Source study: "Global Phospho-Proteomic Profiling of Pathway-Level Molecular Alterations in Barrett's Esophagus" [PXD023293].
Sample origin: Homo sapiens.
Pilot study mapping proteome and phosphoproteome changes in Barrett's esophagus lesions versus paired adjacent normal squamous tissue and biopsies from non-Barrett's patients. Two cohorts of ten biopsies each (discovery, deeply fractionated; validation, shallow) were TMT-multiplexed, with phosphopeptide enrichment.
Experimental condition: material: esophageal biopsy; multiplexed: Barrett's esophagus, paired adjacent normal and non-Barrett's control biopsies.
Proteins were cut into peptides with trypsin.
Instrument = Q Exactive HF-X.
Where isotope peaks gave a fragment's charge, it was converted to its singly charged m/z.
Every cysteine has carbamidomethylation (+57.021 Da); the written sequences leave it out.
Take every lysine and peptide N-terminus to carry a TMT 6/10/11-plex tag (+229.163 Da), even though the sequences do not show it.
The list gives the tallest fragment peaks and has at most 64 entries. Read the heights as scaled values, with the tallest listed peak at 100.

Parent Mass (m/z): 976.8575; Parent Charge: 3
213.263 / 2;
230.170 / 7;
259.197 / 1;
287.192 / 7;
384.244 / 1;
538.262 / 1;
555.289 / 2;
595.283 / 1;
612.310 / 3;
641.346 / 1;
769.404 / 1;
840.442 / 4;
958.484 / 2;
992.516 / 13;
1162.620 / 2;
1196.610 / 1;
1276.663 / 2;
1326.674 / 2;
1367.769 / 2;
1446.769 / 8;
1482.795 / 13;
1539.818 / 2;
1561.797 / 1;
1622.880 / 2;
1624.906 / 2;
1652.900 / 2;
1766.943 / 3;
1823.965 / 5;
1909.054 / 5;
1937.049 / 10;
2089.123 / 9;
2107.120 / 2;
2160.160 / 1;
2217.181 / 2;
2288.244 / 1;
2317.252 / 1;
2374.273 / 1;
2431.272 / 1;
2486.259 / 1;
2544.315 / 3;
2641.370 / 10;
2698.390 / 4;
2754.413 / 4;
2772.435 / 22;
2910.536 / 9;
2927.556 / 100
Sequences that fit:
1. GPP[Oxidation]GSAGAP[Oxidation]GKDGLNGLP[Oxidation]GPIGPP[Oxidation]GP[Oxidation]R - 35%
2. GPP[Oxidation]GSAGAP[Oxidation]GKDGLNGLP[Oxidation]GPIGP[Oxidation]P[Oxidation]GPR - 35%
3. another sequence or form - 30%
The peaks do not settle the modification site.
Fragment annotation for the leading candidate: 555.289 (y5+) | 612.310 (y6+) | 992.516 (y10+) | 1162.620 (y12+) | 1276.663 (y13+) | 1446.769 (y15+) | 1561.797 (y16+) | 2089.123 (y19+) | 2160.160 (y20+) | 2217.181 (y21+) | 287.192 (b1+) | 384.244 (b2+) | 641.346 (b5+) | 769.404 (b7+) | 840.442 (b8+) | 1367.769 (b11+) | 1482.795 (b12+) | 1539.818 (b13+) | 1652.900 (b14+) | 1766.943 (b15+) | 1823.965 (b16+) | 1937.049 (b17+) | 2107.120 (b19+) | 2317.252 (b21+) | 2374.273 (b22+) | 538.262 (y5-NH3+) | 595.283 (y6-NH3+) | 259.197 (a1+) | 1624.906 (a14+) | 1909.054 (a17+) | 230.170 (whole tag)